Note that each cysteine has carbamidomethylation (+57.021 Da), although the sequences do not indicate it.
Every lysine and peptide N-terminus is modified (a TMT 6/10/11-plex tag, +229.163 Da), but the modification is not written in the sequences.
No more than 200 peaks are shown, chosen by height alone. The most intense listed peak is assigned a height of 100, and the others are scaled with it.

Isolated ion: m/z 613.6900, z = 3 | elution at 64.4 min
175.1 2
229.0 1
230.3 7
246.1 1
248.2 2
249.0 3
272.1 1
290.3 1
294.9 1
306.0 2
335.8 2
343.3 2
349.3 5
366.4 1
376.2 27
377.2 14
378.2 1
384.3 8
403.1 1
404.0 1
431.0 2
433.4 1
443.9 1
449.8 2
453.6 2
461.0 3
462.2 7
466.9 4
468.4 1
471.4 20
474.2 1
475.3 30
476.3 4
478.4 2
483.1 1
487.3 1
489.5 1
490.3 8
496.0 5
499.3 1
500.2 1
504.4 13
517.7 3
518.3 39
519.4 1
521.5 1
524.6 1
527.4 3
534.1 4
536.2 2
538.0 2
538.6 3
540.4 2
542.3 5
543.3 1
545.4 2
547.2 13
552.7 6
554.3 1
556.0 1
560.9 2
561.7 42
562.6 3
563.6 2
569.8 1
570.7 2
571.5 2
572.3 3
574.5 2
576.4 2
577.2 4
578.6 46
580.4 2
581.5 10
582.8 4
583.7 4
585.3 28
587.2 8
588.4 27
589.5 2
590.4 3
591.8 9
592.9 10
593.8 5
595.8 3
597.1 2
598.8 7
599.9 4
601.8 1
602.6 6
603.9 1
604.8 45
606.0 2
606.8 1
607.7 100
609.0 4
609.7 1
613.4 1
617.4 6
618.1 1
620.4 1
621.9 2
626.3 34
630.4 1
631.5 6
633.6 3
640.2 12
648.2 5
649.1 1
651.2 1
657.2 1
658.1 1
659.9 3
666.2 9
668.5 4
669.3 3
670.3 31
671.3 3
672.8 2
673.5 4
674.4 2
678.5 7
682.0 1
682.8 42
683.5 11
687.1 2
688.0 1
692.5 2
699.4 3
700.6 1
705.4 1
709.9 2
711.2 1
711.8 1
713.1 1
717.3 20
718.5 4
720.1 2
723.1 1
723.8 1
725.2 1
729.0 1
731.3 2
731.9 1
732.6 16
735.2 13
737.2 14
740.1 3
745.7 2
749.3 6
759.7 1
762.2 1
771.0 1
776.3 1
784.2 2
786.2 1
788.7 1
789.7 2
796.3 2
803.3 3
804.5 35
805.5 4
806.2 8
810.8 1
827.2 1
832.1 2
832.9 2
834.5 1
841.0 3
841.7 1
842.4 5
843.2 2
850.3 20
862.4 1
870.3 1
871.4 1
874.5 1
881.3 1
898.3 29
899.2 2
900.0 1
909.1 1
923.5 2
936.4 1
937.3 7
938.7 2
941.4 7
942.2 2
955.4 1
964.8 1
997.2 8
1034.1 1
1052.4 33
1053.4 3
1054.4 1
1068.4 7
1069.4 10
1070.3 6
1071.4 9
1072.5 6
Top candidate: LQAQPMHSELVK
Est. probability: 99%
Alternatives: none close
Formula: C76[13C]8H141N19[15N]2O22S; Calculated monoisotopic mass: 1838.0490 Da; Matched intensity: 45%; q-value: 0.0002; From protein: Ankyrin-2 (Ank2, Q8C8R3); Organism: Mus musculus; Peptide ends: one end was not made by the enzyme; Stretches of unproven order: L1-A3
Fragment annotation:
m/z 376.2: y1
m/z 384.3: b5^2+
m/z 471.4: y6^2+ or b2
m/z 475.3: y2
m/z 476.3: y2 iso1
m/z 518.3: b7^2+
m/z 542.3: b3
m/z 543.3: b3 iso1
m/z 561.7: b8^2+
m/z 585.3: y8^2+
m/z 588.4: y3
m/z 589.5: y3 iso1
m/z 607.7: precursor-H2O^3+
m/z 626.3: b9^2+
m/z 670.3: b4
m/z 671.3: b4 iso1
m/z 682.8: b10^2+
m/z 699.4: y4-H2O
m/z 717.3: y4
m/z 718.5: y4 iso1
m/z 732.6: b11^2+
m/z 804.5: y5
m/z 805.5: y5 iso1
m/z 898.3: b6
m/z 899.2: b6 iso1

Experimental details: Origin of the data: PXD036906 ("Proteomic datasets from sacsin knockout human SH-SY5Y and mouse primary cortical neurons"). The sample derives from Mus musculus. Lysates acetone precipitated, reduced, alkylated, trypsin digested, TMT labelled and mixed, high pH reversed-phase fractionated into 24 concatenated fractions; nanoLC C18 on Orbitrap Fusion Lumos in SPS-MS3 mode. The proteins were cleaved with trypsin. Ions fragmented via CID. The fragment scans are low resolution (about ±0.5 m/z).